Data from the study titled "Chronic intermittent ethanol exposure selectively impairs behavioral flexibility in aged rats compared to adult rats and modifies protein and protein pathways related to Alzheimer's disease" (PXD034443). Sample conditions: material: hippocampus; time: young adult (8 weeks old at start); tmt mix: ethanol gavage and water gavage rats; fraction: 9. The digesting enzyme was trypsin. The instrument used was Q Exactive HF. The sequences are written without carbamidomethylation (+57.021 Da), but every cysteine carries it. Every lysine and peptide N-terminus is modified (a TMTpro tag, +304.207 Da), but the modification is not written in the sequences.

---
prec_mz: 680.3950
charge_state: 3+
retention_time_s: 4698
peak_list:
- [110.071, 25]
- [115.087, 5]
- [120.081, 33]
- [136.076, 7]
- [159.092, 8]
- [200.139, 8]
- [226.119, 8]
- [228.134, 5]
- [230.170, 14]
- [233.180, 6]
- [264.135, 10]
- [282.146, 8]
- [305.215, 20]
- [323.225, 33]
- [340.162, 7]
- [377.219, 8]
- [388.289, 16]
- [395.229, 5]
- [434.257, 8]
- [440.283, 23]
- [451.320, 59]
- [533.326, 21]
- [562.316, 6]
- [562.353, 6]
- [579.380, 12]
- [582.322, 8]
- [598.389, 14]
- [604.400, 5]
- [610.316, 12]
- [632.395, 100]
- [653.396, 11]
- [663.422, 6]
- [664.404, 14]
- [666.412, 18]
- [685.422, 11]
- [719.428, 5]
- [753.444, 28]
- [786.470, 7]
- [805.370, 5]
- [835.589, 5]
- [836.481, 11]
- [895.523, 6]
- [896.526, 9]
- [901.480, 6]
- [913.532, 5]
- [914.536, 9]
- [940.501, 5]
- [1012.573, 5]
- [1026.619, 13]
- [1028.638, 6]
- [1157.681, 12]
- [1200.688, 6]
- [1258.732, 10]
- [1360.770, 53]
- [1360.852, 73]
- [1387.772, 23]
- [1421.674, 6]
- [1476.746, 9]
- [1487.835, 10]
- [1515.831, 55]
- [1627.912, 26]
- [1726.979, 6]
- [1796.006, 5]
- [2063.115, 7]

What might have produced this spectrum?
EVVPPSIIM[Oxidation]SSQK (99%)

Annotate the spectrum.
632.395 = b3, 451.320 = y1, 753.444 = y4, 533.326 = b2, 305.215 = whole tag, 666.412 = y3, 1026.619 = b7, 579.380 = y2, 836.481 = y5-CH4SO, 264.135 = int. PPS-H2O, 434.257 = b1, 282.146 = int. PPS, 895.523 = b6-H2O, 562.353 = y2-NH3, 395.229 = int. PPSI, 913.532 = b6, 604.400 = a3

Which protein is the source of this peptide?
NADH dehydrogenase [ubiquinone] 1 alpha subcomplex subunit 7 (Ndufa7, F7FE81), residues 62 to 74.

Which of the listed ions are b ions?
b1, b2, b3, b6 and b7.

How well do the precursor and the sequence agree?
The computed m/z is 680.3949; the error is therefore +0.1 ppm.